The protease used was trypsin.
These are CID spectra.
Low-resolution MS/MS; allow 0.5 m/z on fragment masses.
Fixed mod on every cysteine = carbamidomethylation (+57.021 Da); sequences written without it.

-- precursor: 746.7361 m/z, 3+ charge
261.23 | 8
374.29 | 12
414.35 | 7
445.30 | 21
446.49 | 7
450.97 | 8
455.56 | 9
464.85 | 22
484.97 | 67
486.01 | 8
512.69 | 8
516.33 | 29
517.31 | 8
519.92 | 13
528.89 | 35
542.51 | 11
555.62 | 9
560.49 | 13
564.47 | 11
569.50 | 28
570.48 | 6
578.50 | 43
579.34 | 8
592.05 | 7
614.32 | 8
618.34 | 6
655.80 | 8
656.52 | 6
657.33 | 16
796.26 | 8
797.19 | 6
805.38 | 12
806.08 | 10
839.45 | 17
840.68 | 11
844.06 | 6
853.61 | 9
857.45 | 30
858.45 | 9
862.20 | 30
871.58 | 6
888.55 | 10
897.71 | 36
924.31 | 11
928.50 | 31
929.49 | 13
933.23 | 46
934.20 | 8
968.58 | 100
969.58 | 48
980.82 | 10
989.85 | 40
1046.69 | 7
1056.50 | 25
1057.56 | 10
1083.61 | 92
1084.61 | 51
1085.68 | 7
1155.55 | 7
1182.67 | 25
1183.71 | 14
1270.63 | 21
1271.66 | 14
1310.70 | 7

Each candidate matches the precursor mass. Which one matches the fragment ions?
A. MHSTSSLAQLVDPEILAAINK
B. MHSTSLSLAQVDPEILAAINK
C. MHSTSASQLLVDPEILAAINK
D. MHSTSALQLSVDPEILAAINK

B, namely MHSTSLSLAQVDPEILAAINK. Number of matched b and y ions: 22 for A, 28 for B, 22 for C and 23 for D.

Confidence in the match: 99%
Peak assignments:
- 261.23: y2
- 374.29: y3
- 445.30: y4
- 516.33: y5
- 871.58: y8
- 968.58: y9
- 484.97: y9^2
- 1083.61: y10
- 542.51: y10^2
- 1182.67: y11
- 592.05: y11^2
- 1310.70: y12
- 655.80: y12^2
- 657.33: b6
- 857.45: b8
- 928.50: b9
- 464.85: b9^2
- 1056.50: b10
- 528.89: b10^2
- 1155.55: b11
- 578.50: b11^2
- 1270.63: b12
- 805.38: b15^2
- 862.20: b16^2
- 897.71: b17^2
- 933.23: b18^2
- 989.85: b19^2
- 1046.69: b20^2
- 519.92: b10-18^2
- 569.50: b11-18^2
- 888.55: b17-18^2
- 446.49: y4 M+1
- 517.31: y5 M+1
- 858.45: b8 M+1
- 929.49: b9 M+1
- 969.58: y9 M+1
- 1057.56: b10 M+1
- 1084.61: y10 M+1
- 1183.71: y11 M+1
- 1271.66: b12 M+1